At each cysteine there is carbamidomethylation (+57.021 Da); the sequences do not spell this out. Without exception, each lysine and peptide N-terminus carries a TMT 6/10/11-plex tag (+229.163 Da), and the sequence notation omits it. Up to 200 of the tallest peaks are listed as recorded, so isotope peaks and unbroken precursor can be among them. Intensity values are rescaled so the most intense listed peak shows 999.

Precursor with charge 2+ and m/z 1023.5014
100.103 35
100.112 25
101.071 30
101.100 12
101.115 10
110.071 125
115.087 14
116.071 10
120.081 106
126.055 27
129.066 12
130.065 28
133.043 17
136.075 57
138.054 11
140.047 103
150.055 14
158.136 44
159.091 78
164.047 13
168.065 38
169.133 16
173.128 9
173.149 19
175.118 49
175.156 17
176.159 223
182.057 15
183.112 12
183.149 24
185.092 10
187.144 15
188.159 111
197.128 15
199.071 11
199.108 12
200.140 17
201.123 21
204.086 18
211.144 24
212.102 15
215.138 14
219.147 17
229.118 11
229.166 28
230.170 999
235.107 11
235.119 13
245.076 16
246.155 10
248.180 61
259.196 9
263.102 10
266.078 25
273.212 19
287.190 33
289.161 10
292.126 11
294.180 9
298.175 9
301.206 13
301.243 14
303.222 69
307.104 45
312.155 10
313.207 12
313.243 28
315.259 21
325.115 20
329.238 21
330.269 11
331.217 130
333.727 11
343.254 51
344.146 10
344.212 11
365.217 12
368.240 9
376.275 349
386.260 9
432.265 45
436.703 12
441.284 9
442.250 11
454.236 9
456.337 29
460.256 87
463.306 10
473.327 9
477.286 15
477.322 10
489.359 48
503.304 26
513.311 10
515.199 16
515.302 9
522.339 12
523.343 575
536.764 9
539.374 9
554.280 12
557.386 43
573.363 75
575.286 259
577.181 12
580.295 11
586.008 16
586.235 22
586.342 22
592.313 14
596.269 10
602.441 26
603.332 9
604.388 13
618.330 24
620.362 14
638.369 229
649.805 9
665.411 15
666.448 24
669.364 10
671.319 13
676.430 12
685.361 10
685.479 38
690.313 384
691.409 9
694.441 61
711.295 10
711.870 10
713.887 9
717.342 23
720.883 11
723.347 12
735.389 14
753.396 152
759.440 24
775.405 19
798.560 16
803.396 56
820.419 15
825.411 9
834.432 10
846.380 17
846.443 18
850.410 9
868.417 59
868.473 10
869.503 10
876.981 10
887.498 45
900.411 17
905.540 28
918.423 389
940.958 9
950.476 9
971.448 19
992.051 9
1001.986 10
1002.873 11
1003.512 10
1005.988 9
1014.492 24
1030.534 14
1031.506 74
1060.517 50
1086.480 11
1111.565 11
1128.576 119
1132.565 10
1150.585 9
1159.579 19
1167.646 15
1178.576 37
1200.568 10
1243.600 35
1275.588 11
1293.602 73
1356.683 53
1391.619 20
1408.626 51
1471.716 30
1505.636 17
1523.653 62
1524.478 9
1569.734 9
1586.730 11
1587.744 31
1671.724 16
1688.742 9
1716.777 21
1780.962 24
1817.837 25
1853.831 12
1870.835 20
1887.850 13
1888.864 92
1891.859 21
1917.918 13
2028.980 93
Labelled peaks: 120.081 (F immonium); 201.123 (internal-DL-28); 229.118 (internal-DL); 230.170 (intact tag); 235.107 (internal-FD-28); 245.076 (internal-ED); 263.102 (internal-FD); 303.222 (a1); 331.217 (b1); 344.146 (internal-DDL); 376.275 (y1); 432.265 (a2); 442.250 (b2-18); 460.256 (b2); 523.343 (y2); 575.286 (b3); 620.362 (y3-18); 638.369 (y3); 690.313 (b4); 735.389 (y4-18); 753.396 (y4); 775.405 (a5); 803.396 (b5); 850.410 (y5-18); 868.417 (y5); 900.411 (b6-18); 918.423 (b6); 1003.512 (a7); 1014.492 (parent-18^2); 1031.506 (b7); 1128.576 (y7); 1150.585 (a8); 1178.576 (b8); 1243.600 (y8); 1275.588 (b9-18); 1293.602 (b9); 1356.683 (y9); 1408.626 (b10); 1471.716 (y10); 1505.636 (b11-18); 1523.653 (b11); 1586.730 (y11)
Top candidate: TEDDLDLFDDDFK [99%]
Chemical formula: C85[13C]8H138N16[15N]2O33; Matched intensity: 57%; Source protein: Meiosis-specific nuclear structural protein 1 (NEMVEDRAFT_v1g176892, A7REQ0); Protein positions: 470-482; Species: Nematostella vectensis

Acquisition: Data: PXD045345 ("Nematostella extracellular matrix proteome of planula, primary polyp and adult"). Sample origin: Nematostella vectensis. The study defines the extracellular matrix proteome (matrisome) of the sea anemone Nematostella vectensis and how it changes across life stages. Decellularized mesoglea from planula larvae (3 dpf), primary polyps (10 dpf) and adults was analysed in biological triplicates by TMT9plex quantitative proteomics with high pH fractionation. Experimental condition: material: decellularized mesoglea (extracellular matrix). The sample was digested using trypsin. The peptides were measured on Q Exactive.